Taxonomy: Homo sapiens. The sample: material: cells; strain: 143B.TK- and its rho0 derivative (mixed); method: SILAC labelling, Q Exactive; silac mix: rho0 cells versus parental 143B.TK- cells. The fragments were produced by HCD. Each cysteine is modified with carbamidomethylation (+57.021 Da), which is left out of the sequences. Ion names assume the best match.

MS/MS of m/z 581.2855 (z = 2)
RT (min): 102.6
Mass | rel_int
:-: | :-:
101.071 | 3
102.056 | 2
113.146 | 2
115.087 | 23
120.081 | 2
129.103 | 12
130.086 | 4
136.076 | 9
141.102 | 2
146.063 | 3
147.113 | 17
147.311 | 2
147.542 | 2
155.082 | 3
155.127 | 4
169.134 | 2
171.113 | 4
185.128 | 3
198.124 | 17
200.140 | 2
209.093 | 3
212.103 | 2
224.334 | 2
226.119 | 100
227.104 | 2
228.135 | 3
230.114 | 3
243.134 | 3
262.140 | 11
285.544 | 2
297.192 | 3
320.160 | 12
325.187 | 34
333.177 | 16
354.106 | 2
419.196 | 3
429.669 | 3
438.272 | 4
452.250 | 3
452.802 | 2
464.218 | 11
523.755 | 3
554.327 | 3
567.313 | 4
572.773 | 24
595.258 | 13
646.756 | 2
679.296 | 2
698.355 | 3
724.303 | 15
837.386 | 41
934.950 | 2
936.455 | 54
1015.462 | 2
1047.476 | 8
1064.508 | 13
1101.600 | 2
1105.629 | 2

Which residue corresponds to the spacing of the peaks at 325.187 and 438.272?
The interval measures 113.085 and matches leucine or isoleucine (L/I), residue mass 113.084.

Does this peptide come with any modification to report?
Modifications to report: none.

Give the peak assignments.
147.11 = y1 +K | 262.14 = y2 +D | 333.18 = y3 +A | 464.22 = y4 +M | 595.26 = y5 +M | 724.30 = y6 +E | 837.39 = y7 +I | 419.20 = y7^2 | 936.46 = y8 +V | 1064.51 = y9 +Q | 226.12 = b2 +PQ | 325.19 = b3 +V | 438.27 = b4 +I | 567.31 = b5 +E | 698.36 = b6 +M | 1015.46 = b9 +MAD | 129.10 = y1-H2O | 130.09 = y1-NH3 | 1047.48 = y9-NH3 | 523.76 = y9-H2O^2 | 209.09 = b2-NH3 | 198.12 = a2 | 297.19 = a3 | 572.77 = parent-NH3^2 | 200.14 = int QV-CO | 228.14 = int QV | 243.13 = int IE | 101.07 = imm. Q | 102.06 = imm. E

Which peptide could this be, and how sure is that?
PQVIEMMADK, 99%